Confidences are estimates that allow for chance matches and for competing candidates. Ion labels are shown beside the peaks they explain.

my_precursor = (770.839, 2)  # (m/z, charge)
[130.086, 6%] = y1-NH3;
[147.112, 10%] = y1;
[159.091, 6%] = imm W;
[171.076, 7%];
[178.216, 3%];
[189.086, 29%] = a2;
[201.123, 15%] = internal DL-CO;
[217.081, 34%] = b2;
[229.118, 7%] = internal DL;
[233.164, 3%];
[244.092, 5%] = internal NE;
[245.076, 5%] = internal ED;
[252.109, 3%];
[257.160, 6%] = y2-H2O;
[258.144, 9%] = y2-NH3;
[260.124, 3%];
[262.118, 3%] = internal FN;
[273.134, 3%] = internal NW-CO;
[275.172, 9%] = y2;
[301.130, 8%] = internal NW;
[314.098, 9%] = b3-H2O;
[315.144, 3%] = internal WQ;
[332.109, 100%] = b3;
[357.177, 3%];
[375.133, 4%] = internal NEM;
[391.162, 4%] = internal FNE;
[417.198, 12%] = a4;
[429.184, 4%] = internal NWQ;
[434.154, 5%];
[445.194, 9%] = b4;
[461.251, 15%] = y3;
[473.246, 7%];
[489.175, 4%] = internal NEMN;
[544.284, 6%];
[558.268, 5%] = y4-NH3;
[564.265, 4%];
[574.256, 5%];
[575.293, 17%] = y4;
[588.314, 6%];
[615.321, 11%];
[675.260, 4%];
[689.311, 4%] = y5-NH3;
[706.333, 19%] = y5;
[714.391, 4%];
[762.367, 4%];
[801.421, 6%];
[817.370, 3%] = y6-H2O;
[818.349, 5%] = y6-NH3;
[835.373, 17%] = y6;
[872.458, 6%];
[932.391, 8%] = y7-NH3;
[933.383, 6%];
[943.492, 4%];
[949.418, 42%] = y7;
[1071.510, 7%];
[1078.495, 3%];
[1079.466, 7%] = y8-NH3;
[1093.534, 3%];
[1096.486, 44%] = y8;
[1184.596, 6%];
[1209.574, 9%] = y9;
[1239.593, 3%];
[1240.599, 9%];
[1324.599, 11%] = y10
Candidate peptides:
#1 SEDLFNEMNWQK, probability 99%
Modifications: none
Organism: Homo sapiens
Measured neutral mass: 1539.663 Da
Residues whose order the peaks leave open: S1-E2

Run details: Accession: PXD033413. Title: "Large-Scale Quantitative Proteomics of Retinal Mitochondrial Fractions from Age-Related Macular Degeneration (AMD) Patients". The sample derives from Homo sapiens. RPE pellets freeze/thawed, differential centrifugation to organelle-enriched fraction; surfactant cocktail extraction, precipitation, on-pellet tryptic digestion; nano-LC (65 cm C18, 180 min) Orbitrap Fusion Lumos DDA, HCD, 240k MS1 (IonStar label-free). Sample details: material: retinal pigment epithelium, organelle-enriched fraction; clinical group: early AMD (Minnesota Grading System stage 2). Enzymatic digestion was performed using trypsin. The spectra were recorded on Orbitrap Fusion Lumos.